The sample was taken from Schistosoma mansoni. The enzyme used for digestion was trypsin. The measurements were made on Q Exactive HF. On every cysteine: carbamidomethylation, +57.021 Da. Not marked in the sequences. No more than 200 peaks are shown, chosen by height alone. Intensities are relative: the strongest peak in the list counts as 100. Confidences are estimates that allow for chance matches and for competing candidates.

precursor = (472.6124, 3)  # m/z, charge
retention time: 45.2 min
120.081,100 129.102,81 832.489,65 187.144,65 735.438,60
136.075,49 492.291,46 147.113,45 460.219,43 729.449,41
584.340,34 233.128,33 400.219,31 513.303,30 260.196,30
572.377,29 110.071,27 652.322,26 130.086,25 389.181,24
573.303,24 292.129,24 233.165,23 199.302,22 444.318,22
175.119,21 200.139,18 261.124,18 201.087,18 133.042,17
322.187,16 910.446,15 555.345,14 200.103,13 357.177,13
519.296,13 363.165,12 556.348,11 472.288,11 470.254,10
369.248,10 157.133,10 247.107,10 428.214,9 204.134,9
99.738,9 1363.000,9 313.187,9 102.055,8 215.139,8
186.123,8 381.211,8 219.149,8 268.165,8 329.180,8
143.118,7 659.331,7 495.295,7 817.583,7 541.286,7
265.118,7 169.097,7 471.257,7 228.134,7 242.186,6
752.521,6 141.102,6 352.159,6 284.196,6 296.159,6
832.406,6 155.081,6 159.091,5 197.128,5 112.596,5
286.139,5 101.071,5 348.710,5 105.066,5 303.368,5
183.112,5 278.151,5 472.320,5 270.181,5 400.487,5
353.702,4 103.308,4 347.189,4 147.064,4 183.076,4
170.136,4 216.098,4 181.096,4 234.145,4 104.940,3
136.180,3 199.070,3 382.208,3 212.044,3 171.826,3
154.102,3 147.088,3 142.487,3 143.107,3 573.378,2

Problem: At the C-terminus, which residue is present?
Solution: That is lysine (K).

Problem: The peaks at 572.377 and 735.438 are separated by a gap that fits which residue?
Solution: Observed 163.061, residue mass 163.063, matched to tyrosine (Y).

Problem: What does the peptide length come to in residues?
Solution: 13 residues in total.

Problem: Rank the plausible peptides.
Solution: AKEAIAPYQAILK, 0.99

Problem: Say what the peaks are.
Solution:
  129.102 y1-H2O
  832.489 y7
  187.144 y3^2
  735.438 y6
  136.075 imm(Y)
  147.113 y1
  460.219 int. APYQ
  584.340 b6
  400.219 b4
  513.303 b5
  260.196 y2
  572.377 y5
  130.086 y1-NH3
  389.181 int. PYQ
  573.303 int. PYQAI
  444.318 y4
  200.139 b2
  555.345 y5-NH3
  363.165 int. YQA
  556.348 a6
  313.187 int. QAI
  102.055 imm(E)
  329.180 b3
  495.295 b5-H2O
  242.186 y2-H2O
  101.071 imm(Q)
  183.112 b2-NH3
  382.208 b4-H2O
  573.378 y5+i

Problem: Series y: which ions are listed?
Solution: y1, y2, y3, y4, y5, y6 and y7.